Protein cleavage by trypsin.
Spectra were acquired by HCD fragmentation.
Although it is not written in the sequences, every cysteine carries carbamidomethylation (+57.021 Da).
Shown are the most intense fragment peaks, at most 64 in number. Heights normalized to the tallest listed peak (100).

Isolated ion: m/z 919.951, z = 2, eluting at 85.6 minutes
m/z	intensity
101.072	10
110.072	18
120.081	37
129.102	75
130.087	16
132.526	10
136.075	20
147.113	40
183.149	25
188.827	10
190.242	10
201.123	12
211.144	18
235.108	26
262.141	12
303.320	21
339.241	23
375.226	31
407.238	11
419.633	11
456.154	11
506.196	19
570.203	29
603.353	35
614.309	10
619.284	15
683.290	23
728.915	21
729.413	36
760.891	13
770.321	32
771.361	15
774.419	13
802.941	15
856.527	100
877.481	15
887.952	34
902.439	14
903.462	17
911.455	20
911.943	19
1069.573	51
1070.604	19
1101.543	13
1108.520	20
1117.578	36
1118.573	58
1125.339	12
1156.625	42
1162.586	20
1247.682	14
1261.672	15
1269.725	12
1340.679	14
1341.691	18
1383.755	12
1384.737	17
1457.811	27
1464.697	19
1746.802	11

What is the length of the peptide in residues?
15 residues.

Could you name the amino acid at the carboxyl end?
Lysine, i.e. K.

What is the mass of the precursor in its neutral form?
The expression (m/z − 1.00728) × 2 evaluates to 1837.887 Da.

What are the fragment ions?
101.072 (imm. Q) | 110.072 (imm. H) | 129.102 (y1-H2O) | 130.087 (y1-NH3) | 147.113 (y1) | 262.141 (y2) | 375.226 (y3) | 456.154 (b3) | 570.203 (b4) | 619.284 (b5-CH4SO) | 683.290 (b5) | 770.321 (b6) | 887.952 (parent-CH4SO++) | 911.455 (parent-NH3++) | 1069.573 (y9) | 1108.520 (b9) | 1156.625 (y10) | 1269.725 (y11) | 1383.755 (y12) | 1464.697 (b12)

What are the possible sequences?
[+42.0106]-M[+15.9949]EHNLSPLQQEVLDK
Estimated probability: 0.99
Also possible: none in contention

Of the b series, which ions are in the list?
b3, b4, b5, b6, b9 and b12.

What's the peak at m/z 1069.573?
m/z 1069.573 is labelled y9, which refers to the last 9 residues (PLQQEVLDK), charge 1+.

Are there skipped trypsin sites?
The peptide contains none.